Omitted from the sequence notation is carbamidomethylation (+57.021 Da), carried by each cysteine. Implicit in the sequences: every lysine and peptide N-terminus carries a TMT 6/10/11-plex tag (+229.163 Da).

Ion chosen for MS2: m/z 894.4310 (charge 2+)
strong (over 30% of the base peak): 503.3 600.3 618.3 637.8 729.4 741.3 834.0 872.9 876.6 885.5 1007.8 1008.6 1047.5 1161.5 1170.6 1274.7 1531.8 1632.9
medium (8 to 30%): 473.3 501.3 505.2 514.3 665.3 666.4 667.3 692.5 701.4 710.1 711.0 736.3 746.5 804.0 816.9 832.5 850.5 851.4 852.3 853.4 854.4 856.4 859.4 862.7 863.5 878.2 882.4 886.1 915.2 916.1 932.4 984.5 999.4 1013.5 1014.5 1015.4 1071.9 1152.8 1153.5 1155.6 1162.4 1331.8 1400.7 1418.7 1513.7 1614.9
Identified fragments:
  503.3 b2
  514.3 y5
  600.3 b3-H2O
  618.3 b3
  729.4 b4-NH3
  741.3 y7
  746.5 b4
  856.4 y8
  885.5 precursor-H2O²⁺
  932.4 b5
  1047.5 b6
  1153.5 y10-NH3
  1161.5 b7
  1162.4 b7+i
  1170.6 y10
  1274.7 b8
  1331.8 b9
  1400.7 b10-H2O
  1418.7 b10
  1513.7 b11-H2O
  1531.8 b11
  1614.9 b12-H2O
  1632.9 b12
Match: ICDQWDNLGSLTH
Estimated probability: 99%
Formula: C74[13C]4H119N20[15N]O25S; Calculated mass: 1786.8511 Da; Mass error: -2.1 ppm; Explained intensity: 50%; Bond coverage: 11 of 12; Measured neutral mass: 1786.847 Da

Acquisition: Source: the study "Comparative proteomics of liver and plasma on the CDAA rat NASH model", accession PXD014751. The sample was obtained from Rattus norvegicus. Sample conditions: strain: Han Wistar (RjHan:WI); time: 12 weeks on diet; diet: CDAA and CSAA animals mixed in one TMT plex. Proteins were digested with trypsin. Which instrument and fragmentation? Orbitrap Fusion Lumos and CID. The fragment scans are low resolution (about ±0.5 m/z).